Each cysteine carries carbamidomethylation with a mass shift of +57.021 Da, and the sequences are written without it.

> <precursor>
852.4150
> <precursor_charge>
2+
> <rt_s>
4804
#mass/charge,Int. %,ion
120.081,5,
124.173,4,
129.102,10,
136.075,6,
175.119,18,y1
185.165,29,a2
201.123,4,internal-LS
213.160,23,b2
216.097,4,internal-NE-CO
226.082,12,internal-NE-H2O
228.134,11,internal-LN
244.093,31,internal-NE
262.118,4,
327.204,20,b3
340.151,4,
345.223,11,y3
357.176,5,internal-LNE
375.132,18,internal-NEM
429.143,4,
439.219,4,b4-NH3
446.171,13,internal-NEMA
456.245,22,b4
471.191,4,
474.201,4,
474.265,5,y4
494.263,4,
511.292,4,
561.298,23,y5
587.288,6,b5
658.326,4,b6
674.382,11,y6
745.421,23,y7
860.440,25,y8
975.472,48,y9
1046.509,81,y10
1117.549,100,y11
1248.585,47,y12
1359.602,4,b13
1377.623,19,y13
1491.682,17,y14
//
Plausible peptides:
* VLNEMAADDALSEAVR: 99%
PTMs: none
Calculated mass: 1702.8196 Da
Bond coverage: 13 of 15
Order not shown by the fragments: V1-L2, A14-V15

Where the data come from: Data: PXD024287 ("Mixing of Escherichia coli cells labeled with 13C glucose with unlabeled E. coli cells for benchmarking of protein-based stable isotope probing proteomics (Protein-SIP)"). Source organism: Escherichia coli. SDT lysis at 95 °C, FASP tryptic digestion; 400 ng peptides on a C18 precolumn and 50 cm PepMap C18 EASY-Spray column, 140 min gradient, Q Exactive Plus, MS1 resolution 70,000. Sample details: strain: K-12; material: cell pellet; medium: M9 minimal medium with glucose. For digestion, trypsin was used. Fragmentation: HCD; instrument: Q Exactive Plus.